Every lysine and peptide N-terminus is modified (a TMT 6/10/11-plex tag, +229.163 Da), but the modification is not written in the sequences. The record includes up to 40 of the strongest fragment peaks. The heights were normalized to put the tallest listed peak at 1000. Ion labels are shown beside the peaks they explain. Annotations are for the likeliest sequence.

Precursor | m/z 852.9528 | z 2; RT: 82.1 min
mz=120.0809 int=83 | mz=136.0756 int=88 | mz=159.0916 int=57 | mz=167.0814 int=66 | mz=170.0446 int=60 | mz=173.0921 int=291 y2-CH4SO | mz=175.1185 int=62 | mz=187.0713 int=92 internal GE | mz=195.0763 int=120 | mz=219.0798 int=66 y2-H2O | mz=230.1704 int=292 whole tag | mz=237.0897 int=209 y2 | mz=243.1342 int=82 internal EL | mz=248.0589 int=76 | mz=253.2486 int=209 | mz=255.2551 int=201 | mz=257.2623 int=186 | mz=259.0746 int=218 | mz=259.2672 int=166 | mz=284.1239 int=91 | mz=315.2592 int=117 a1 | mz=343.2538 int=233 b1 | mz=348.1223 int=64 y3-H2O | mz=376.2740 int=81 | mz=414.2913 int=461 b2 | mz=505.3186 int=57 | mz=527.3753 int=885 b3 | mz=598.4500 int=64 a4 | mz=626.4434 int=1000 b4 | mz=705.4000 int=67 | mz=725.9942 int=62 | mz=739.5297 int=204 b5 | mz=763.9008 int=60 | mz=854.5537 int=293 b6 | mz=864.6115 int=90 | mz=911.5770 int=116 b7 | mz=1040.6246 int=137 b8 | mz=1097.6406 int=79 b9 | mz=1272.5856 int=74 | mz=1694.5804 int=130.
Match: IALVIDGEGELEM[Oxidation]A 0.99
Formula: C71[13C]4H126N15[15N]O26S | Theoretical neutral mass: 1703.8854 Da | Share of listed intensity explained: 67% | Residues the ladder does not order: E10-E12, M13-A14

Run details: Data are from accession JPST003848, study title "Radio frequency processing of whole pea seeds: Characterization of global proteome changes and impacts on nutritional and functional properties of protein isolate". Sample species: Lathyrus oleraceus subsp. oleraceus. The proteins were cleaved with trypsin. Acquired on Q Exactive.